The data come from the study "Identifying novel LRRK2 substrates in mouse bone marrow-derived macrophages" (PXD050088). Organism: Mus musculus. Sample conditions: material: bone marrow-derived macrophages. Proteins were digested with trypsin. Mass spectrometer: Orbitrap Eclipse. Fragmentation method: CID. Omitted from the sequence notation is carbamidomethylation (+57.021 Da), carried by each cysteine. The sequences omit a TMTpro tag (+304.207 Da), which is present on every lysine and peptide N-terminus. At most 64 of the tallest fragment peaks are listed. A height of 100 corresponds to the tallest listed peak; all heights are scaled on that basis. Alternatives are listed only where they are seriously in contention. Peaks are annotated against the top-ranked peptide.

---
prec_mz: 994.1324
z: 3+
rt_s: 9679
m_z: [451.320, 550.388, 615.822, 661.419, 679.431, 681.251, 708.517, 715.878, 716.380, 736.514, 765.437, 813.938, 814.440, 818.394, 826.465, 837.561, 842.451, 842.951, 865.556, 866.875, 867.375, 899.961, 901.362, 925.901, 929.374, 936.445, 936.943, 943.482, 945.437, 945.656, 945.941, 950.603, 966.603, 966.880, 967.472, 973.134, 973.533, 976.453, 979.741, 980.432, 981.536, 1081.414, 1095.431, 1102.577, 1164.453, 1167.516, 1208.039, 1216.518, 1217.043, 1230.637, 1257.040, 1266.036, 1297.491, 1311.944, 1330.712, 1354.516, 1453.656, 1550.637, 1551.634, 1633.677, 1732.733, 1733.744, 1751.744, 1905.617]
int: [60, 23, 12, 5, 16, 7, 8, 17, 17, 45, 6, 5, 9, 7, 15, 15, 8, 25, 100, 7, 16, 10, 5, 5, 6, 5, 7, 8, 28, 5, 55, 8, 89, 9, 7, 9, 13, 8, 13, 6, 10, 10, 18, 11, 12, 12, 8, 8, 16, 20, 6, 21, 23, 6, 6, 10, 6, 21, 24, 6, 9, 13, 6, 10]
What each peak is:
y1 +K: 451.320
y2 +V: 550.388
y3 +E: 679.431
y4 +M[Oxidation]: 826.465
y5 +F: 973.533
y6 +E: 1102.577
y7 +Q: 1230.637
y7++: 615.822
y9++ +TV: 715.878
y11++ +PV: 813.938
y12++ +G: 842.451
y13++ +D: 899.961
y14++ +S: 943.482
b6: 1095.431
b8 +SD: 1297.491
b9 +G: 1354.516
b11 +PV: 1550.637
y3-H2O: 661.419
b7-H2O: 1164.453
b12-H2O: 1633.677
b13-H2O: 1732.733
y9++ isotope: 716.380
y11++ isotope: 814.440
b11 isotope: 1551.634
b13-H2O isotope: 1733.744
Proposed peptides:
1. S[Phospho]LDS[Phospho]DLSDGPVTVQEFM[Oxidation]EVK | 0.95
Molecular formula: C110[13C]14H202N24[15N]4O49P2S; Intensity explained: 38%; Bonds covered: 12 of 19; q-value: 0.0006; Precursor neutral mass: 2979.375 Da; Residues whose order the peaks leave open: S1-L6, P10-V11, T12-V13